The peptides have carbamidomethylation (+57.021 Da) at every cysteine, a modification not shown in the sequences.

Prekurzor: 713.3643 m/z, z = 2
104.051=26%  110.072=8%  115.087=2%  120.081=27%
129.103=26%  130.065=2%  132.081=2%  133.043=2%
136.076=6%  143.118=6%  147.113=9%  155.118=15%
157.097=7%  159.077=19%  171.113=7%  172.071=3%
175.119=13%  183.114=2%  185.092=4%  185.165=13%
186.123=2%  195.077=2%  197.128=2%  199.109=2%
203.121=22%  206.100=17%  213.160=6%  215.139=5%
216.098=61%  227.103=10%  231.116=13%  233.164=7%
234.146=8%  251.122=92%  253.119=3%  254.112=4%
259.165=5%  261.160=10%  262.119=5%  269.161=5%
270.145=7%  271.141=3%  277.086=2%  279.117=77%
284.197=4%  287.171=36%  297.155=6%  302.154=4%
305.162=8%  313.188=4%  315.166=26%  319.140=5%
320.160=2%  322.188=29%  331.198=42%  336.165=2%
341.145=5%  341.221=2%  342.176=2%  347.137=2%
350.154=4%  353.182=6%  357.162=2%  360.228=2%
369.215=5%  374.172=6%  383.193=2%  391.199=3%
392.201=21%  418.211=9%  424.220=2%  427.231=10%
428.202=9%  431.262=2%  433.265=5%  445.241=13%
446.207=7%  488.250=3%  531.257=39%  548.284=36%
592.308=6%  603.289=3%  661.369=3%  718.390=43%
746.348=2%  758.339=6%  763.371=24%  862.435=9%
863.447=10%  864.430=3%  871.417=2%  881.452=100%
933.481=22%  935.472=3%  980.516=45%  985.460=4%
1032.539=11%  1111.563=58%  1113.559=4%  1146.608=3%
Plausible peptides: {"TGGVMVYGIPEFR": 0.99}
Modifications: none; Calculated mass: 1424.7122 Da; Mass error: +1.3 ppm; Share of listed intensity explained: 55%; Cleavages seen: 10 of 12; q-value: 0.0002; Neutral mass: 1424.714 Da; Order not shown by the fragments: T1-G2, P10-E11
Peak assignments: y1 +R = 175.119; y2 +F = 322.188; y4 +PE = 548.284; y5 +I = 661.369; y6 +G = 718.390; y7 +Y = 881.452; y8 +V = 980.516; y9 +M = 1111.563; b2 +TG = 159.077; b3 +G = 216.098; b4 +V = 315.166; b5 +M = 446.207; y2-NH3 = 305.162; y4-NH3 = 531.257; y7-H2O = 863.447; y7-NH3 = 864.430; b4-H2O = 297.155; a4 = 287.171; a5 = 418.211; internal GV-CO = 129.103; internal GI-CO = 143.118; internal GV = 157.097; internal GI = 171.113; internal PE-CO = 199.109; internal VM-CO = 203.121; internal PE = 227.103; internal VM = 231.116; internal VYG = 320.160; internal PEF = 374.172; M immonium = 104.051; F immonium = 120.081; Y immonium = 136.076
Looks chimeric with: MFIVAVGNFNPSK [z=2] - y1 = 147.113; y2 = 234.146; b2 = 279.117; y3 = 331.198; b3 = 392.201; y4 = 445.241; y5 = 592.308; y7 = 763.371; y9 = 933.481

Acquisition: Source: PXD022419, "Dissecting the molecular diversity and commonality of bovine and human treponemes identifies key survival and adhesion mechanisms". Protein digestion was performed with trypsin. Recorded on Q Exactive.